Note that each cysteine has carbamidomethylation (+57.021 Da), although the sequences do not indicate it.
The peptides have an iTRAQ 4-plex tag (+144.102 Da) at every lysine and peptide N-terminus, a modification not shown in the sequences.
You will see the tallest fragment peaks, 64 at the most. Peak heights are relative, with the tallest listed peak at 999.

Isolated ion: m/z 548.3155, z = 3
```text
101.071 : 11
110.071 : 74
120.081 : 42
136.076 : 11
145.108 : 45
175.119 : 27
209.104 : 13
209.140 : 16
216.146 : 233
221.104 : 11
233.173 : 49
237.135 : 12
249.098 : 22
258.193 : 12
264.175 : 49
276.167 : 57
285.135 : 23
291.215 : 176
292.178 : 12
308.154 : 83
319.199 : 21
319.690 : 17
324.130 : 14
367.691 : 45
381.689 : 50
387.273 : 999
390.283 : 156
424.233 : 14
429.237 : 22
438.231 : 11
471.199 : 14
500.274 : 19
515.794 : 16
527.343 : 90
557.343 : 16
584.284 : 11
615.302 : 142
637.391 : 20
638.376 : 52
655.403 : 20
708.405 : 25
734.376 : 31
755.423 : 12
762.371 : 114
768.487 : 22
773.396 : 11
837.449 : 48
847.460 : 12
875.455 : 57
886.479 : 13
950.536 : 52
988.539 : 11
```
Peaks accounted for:
y(1) 291.215
y(2) 390.283
y(3) 527.343
y(3)^2+ 264.175
y(4) 655.403
y(5) 768.487
b(1) 292.178
b(2) 429.237
b(3) 500.274
b(4) 615.302
b(4)^2+ 308.154
b(5) 762.371
b(5)^2+ 381.689
b(6) 875.455
b(6)^2+ 438.231
b(7) 988.539
y(4)-H2O 637.391
y(4)-NH3 638.376
y(4)-NH3^2+ 319.690
a(5) 734.376
a(6) 847.460
internal HAD 324.130
internal HADF 471.199
Q immonium 101.071
H immonium 110.071
F immonium 120.081
cleaved tag 145.108
Ranking:
#1 FHADFLLQHVK - 99%
PTMs: only the fixed ones | Theoretical neutral mass: 1641.9235 Da | Precursor error: +0.7 ppm | Matched intensity: 44% | Bond coverage: 10 of 10 | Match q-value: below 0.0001 | Organism: Mus musculus | Precursor neutral mass: 1641.925 Da

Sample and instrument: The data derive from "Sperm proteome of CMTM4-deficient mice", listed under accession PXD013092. The sample was obtained from Mus musculus. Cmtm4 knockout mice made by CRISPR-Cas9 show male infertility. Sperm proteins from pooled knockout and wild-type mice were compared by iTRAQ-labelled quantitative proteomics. Protein cleavage by trypsin. Source instrument: Q Exactive.